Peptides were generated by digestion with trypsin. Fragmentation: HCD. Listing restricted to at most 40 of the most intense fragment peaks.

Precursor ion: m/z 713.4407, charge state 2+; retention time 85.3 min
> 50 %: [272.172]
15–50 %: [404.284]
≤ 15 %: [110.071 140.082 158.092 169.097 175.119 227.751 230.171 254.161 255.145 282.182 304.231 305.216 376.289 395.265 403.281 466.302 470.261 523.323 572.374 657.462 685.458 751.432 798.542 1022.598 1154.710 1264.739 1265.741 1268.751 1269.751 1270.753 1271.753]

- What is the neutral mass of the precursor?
  Multiplying (m/z − 1.00728) by 2 gives a neutral mass of 1424.867 Da.

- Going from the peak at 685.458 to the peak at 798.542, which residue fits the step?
  That is a gap of 113.084, so it matches leucine or isoleucine (L/I) (residue mass 113.084).

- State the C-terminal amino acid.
  R (arginine).

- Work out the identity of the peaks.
  175.119	y1 +R
272.172	y2 +P
1022.598	y10
404.284	b1 +[TMTpro]-V
572.374	b3 +PA
685.458	b4 +I
798.542	b5 +L
1154.710	b9
158.092	y1-NH3
254.161	y2-H2O
255.145	y2-NH3
376.289	a1
657.462	a4
169.097	internal-PA
282.182	internal-PAI
395.265	internal-PAIL
466.302	internal-PAILA
523.323	internal-PAILAG
305.216	cleaved tag

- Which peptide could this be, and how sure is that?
  [TMTpro]-VPAILAGLDPR, 99%